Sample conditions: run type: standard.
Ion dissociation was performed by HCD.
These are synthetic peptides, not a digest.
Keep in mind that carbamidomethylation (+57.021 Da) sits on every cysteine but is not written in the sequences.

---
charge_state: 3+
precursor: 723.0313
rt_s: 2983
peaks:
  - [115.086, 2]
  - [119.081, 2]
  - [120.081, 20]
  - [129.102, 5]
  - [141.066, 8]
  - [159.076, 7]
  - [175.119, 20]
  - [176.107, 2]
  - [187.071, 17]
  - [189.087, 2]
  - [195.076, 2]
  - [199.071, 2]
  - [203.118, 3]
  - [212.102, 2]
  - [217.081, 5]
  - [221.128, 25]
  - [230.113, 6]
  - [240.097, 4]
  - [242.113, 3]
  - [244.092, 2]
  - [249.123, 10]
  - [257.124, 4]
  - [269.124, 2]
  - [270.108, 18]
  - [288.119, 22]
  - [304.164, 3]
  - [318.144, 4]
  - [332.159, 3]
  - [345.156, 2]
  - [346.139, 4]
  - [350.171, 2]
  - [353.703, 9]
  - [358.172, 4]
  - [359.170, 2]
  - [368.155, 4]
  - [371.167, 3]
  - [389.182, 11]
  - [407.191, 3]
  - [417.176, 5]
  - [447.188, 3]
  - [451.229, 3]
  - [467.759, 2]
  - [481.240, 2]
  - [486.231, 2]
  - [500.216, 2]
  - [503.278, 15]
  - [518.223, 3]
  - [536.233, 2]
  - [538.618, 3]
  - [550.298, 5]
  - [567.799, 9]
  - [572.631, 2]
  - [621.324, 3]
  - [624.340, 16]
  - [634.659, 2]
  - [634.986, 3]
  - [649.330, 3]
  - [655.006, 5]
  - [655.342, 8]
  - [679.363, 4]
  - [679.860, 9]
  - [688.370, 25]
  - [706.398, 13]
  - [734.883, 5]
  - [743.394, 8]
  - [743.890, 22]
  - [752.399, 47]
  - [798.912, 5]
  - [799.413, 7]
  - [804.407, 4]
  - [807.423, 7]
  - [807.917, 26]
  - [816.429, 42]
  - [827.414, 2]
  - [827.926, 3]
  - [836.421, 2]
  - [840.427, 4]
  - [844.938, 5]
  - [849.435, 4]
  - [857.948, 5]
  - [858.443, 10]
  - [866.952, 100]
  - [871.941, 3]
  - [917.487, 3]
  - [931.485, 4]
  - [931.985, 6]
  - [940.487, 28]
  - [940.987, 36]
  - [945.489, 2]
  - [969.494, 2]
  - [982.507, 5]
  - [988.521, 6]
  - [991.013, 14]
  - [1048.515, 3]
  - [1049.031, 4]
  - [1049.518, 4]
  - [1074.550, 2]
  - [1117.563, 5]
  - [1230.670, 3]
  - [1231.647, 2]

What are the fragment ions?
175.119 [y1 +R]; 304.164 [y2 +E]; 451.229 [y3 +F]; 550.298 [y4 +V]; 706.398 [y5 +R]; 353.703 [y5^2]; 467.759 [y7^2 +LD]; 503.278 [y8^2 +A]; 567.799 [y9^2 +E]; 624.340 [y10^2 +L]; 688.370 [y11^2 +Q]; 752.399 [y12^2 +Q]; 816.429 [y13^2 +Q]; 866.952 [y14^2 +T]; 940.487 [y15^2 +F]; 991.013 [y16^2 +T]; 1048.515 [y17^2 +D]; 187.071 [b2 +AD]; 288.119 [b3 +T]; 536.233 [b5 +FT]; 804.407 [y6-17]; 917.487 [y7-17]; 988.521 [y8-17]; 1117.563 [y9-17]; 679.363 [y11-18^2]; 679.860 [y11-17^2]; 743.394 [y12-18^2]; 743.890 [y12-17^2]; 807.423 [y13-18^2]; 807.917 [y13-17^2]; 857.948 [y14-18^2]; 858.443 [y14-17^2]; 931.485 [y15-18^2]; 270.108 [b3-18]; 417.176 [b4-18]; 518.223 [b5-18]; 159.076 [a2]; 189.087 [int DT-28]; 199.071 [int DT-18]; 212.102 [int TQ-18]; 217.081 [int DT]; 221.128 [int TF-28]; 230.113 [int TQ]; 249.123 [int TF]; 257.124 [int QQ]; 332.159 [int TFT-18]; 350.171 [int TFT]; 358.172 [int TQQ]; 486.231 [int TQQQ]; 120.081 [imm. F]; 931.985 [y15-18^2+i]; 940.987 [y15^2+i]

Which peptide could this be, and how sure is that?
ADTFTQQQLEALDRVFER, 99%

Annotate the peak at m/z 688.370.
m/z 688.370 represents y11^2, namely the last 11 residues (QLEALDRVFER), charge 2+.

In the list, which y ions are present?
y1, y2, y3, y4, y5, y7, y8, y9, y10, y11, y12, y13, y14, y15, y16 and y17.

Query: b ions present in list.
b2, b3 and b5.

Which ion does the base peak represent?
For m/z 866.952, the assignment is y14^2: the last 14 residues (TQQQLEALDRVFER), charge 2+.